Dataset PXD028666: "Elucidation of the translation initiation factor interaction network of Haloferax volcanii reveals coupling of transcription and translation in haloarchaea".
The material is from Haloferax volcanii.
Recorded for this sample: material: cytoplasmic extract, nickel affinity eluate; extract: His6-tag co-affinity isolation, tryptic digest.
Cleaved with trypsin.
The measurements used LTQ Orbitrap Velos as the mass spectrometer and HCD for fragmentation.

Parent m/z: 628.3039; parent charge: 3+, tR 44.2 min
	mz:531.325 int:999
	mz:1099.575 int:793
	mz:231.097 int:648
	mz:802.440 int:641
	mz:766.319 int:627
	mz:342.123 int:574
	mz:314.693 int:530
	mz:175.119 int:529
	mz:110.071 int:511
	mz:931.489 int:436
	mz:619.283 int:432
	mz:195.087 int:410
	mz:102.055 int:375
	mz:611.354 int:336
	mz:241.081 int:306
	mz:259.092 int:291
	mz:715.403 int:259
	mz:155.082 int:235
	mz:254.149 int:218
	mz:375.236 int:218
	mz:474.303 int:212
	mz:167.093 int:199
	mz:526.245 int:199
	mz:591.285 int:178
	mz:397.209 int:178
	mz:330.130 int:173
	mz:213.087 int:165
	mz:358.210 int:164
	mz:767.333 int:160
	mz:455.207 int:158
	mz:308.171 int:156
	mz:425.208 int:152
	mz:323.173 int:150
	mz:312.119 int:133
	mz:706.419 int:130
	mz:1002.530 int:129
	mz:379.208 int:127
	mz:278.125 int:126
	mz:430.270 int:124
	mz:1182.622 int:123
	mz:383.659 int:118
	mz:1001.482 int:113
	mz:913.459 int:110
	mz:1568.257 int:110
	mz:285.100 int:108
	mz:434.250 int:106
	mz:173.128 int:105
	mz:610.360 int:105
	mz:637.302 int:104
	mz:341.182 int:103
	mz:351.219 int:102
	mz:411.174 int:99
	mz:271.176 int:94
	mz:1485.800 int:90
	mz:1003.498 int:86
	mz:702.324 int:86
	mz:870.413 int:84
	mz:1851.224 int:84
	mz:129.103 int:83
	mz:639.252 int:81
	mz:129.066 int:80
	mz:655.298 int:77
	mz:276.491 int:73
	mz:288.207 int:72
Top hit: EEAIGHM[Oxidation]PAESSPGVSIR [very high, 99%]
PTMs: oxidation on M7
Formula: C78H127N23O29S
Error: +0.4 ppm
Matched intensity: 80%
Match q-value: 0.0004
Protein match: tRNA (pseudouridine(54)-N(1))-methyltransferase (trmY, D4GTL8)
Species: Haloferax volcanii
Peaks accounted for: 102.055 is a1 | 110.071 is imm H | 155.082 is int. PG | 167.093 is int. GH-28 | 175.119 is y1 | 195.087 is int. GH | 231.097 is a2 | 241.081 is b2-18 | 254.149 is int. PGV | 259.092 is b2 | 271.176 is y2-17 | 285.100 is int. HM[Oxidation] | 288.207 is y2 | 308.171 is int. IGH | 312.119 is b3-18 | 314.693 is y6^2 | 330.130 is b3 | 341.182 is int. SPGV | 342.123 is int. GHM[Oxidation] | 358.210 is y7^2 | 375.236 is y3 | 379.208 is int. AIGH | 383.659 is b7-18^2 | 425.208 is b4-18 | 455.207 is int. IGHM[Oxidation] | 474.303 is y4 | 531.325 is y5 | 610.360 is y6-18 | 611.354 is y6-17 | 619.283 is b6-18 | 637.302 is b6 | 715.403 is y7 | 766.319 is b7-18 | 802.440 is y8 | 913.459 is y9-18 | 931.489 is y9 | 1002.530 is y10 | 1099.575 is y11